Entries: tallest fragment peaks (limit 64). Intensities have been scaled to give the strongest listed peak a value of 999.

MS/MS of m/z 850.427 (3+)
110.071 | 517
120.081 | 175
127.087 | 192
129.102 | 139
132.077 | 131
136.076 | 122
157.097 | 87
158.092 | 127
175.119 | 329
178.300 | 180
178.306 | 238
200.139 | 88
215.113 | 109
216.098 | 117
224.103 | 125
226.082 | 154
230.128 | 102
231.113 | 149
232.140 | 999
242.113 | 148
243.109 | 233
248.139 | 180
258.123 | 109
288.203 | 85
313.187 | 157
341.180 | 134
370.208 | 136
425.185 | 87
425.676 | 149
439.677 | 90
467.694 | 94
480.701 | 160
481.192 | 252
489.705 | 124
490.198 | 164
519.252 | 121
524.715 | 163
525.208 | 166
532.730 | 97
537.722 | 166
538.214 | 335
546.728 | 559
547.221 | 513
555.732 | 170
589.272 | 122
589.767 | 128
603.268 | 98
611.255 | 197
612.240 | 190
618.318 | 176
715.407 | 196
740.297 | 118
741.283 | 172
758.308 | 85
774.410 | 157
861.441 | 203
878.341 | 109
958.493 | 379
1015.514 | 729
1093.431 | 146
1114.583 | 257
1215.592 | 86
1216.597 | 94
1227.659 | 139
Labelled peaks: 110.071 is H immonium, 120.081 is F immonium, 129.102 is internal VG-CO, 157.097 is internal VG, 158.092 is y1-NH3, 175.119 is y1, 215.113 is y2-NH3, 216.098 is internal TN, 224.103 is internal GPS-H2O, 232.140 is y2, 242.113 is internal GPS, 248.139 is a2, 258.123 is b2-H2O, 341.180 is internal VGPS, 439.677 is b7-NH3^2, 489.705 is b8-H2O^2, 490.198 is b8-NH3^2, 519.252 is y5, 546.728 is b9-H2O^2, 547.221 is b9-NH3^2, 555.732 is b9^2, 603.268 is b10-H2O^2, 611.255 is b5-H2O, 612.240 is b5-NH3, 618.318 is y6, 740.297 is b6-H2O, 741.283 is b6-NH3, 758.308 is b6, 774.410 is y8, 861.441 is y9, 878.341 is b7-NH3, 958.493 is y10, 1015.514 is y11, 1093.431 is b9-NH3, 1114.583 is y12, 1227.659 is y13
Likeliest peptide: QFTHDEHTNIVLVGPSGVVTADGR
Probability correct: 99%
Mods: none
Elemental formula: C110H173N33O37
Calculated mass: 2548.2670 Da
Explained intensity: 66%
Backbone bonds with an ion: 12 of 23
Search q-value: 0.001
Stretches of unproven order: Q1-E6, H7-N9, I10-V11, G17-V18, T20-D22

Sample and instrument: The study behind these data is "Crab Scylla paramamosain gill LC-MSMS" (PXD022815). The sample material stems from Scylla paramamosain. The protease here was trypsin. Spectra from Orbitrap Fusion Lumos, fragmentation method HCD.